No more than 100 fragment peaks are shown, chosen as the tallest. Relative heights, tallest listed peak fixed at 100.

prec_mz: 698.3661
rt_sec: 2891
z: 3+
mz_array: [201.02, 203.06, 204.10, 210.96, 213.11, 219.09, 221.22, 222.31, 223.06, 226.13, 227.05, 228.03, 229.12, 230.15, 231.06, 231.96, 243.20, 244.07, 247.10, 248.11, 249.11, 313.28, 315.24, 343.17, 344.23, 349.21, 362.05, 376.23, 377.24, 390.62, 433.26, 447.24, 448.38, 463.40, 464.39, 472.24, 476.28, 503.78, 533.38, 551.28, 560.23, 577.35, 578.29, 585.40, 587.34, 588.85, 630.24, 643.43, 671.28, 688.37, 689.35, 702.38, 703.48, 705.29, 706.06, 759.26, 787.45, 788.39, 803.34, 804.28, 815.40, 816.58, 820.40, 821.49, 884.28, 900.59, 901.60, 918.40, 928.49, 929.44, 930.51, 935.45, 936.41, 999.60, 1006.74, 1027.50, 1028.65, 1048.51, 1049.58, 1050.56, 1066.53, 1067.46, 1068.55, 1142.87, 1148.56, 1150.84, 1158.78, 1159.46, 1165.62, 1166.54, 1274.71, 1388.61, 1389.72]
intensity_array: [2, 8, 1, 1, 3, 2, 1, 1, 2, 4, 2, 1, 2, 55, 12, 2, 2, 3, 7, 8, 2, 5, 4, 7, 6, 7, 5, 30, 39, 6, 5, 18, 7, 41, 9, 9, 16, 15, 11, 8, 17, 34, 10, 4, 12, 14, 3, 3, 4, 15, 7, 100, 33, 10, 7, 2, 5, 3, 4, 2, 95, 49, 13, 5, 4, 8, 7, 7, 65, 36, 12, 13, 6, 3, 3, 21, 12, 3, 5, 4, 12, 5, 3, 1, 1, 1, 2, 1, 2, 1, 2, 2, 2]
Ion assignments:
376.23,y1
463.40,y2
577.35,y3
705.29,y4
820.40,y5
935.45,y6
1066.53,y7
1165.62,y8
343.17,b1
472.24,b2
587.34,b3
702.38,b4
815.40,b5
928.49,b6
1027.50,b7
560.23,y3-17
688.37,y4-17
918.40,y6-17
1048.51,y7-18
315.24,a1
787.45,a5
900.59,a6
464.39,y2+i
578.29,y3+i
689.35,y4-17+i
703.48,b4+i
816.58,b5+i
821.49,y5+i
929.44,b6+i
936.41,y6+i
1028.65,b7+i
1067.46,y7+i
1166.54,y8+i
Candidates, best first:
#1 (tmt)-LEDDILVMDDQNSK(tmt), probability 99%
Formula: C83[13C]8H151N19[15N]2O32S
Monoisotopic mass: 2092.0764 Da
Mass error: +0.0 ppm
Bonds covered: 13 of 13
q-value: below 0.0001
Source protein: Myosin-11 (Myh11, O08638)
Protein's organism: Mus musculus

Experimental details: Taxon: Mus musculus. Proteins were subjected to digestion with trypsin. For these measurements the instrument was Orbitrap Eclipse. Fragment m/z values are accurate only to about 0.5.